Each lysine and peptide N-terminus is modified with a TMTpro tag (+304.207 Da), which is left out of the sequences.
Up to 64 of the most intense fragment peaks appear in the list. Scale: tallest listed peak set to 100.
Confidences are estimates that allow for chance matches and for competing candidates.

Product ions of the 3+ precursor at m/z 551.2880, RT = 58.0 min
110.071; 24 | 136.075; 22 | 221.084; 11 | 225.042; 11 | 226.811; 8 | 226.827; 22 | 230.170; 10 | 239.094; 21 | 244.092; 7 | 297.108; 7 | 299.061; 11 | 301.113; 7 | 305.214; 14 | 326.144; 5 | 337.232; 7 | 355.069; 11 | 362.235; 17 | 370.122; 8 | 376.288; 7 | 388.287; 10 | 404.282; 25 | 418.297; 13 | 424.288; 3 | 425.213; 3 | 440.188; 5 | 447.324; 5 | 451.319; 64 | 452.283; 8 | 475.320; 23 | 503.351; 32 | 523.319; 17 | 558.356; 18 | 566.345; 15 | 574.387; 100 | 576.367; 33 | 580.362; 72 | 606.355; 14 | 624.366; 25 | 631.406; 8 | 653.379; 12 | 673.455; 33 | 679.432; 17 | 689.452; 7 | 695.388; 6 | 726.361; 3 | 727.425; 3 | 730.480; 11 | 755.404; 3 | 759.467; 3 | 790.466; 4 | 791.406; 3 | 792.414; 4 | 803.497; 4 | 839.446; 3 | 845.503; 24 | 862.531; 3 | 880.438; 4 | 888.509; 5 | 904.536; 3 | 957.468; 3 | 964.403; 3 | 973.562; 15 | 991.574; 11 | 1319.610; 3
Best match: FATMSDEDK
Est. probability: 0.99
PTMs: only the fixed ones | Calculated monoisotopic mass: 1650.8420 Da | Matched intensity: 19% | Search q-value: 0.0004 | Residues the ladder does not order: S5-D6
Ion assignments:
110.071; 24 (unknown) | 136.075; 22 (unknown) | 221.084; 11 (unknown) | 225.042; 11 (unknown) | 226.811; 8 (unknown) | 226.827; 22 (unknown) | 230.170; 10 (unknown) | 239.094; 21 (unknown) | 244.092; 7 (unknown) | 297.108; 7 (unknown) | 299.061; 11 (unknown) | 301.113; 7 (unknown) | 305.214; 14 (cleaved tag) | 326.144; 5 (unknown) | 337.232; 7 (unknown) | 355.069; 11 (unknown) | 362.235; 17 (unknown) | 370.122; 8 (unknown) | 376.288; 7 (unknown) | 388.287; 10 (unknown) | 404.282; 25 (unknown) | 418.297; 13 (unknown) | 424.288; 3 (a1) | 425.213; 3 (unknown) | 440.188; 5 (unknown) | 447.324; 5 (unknown) | 451.319; 64 (y1) | 452.283; 8 (b1) | 475.320; 23 (unknown) | 503.351; 32 (unknown) | 523.319; 17 (b2) | 558.356; 18 (unknown) | 566.345; 15 (y2) | 574.387; 100 (unknown) | 576.367; 33 (unknown) | 580.362; 72 (unknown) | 606.355; 14 (b3-18) | 624.366; 25 (b3) | 631.406; 8 (unknown) | 653.379; 12 (unknown) | 673.455; 33 (unknown) | 679.432; 17 (unknown) | 689.452; 7 (unknown) | 695.388; 6 (y3) | 726.361; 3 (unknown) | 727.425; 3 (unknown) | 730.480; 11 (unknown) | 755.404; 3 (b4) | 759.467; 3 (unknown) | 790.466; 4 (unknown) | 791.406; 3 (unknown) | 792.414; 4 (unknown) | 803.497; 4 (unknown) | 839.446; 3 (unknown) | 845.503; 24 (unknown) | 862.531; 3 (unknown) | 880.438; 4 (unknown) | 888.509; 5 (unknown) | 904.536; 3 (unknown) | 957.468; 3 (b6) | 964.403; 3 (unknown) | 973.562; 15 (unknown) | 991.574; 11 (unknown) | 1319.610; 3 (unknown)
Further peaks fit a co-eluting peptide: VVAVGDQVEK (3+, m/z 551.33): b2 503.351, b3 574.387, y2 580.362, b4 673.455, y3 679.432, b5 730.480, b6 845.503, b7 973.562

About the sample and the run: For digestion, trypsin was used. Source instrument: Orbitrap Fusion Lumos.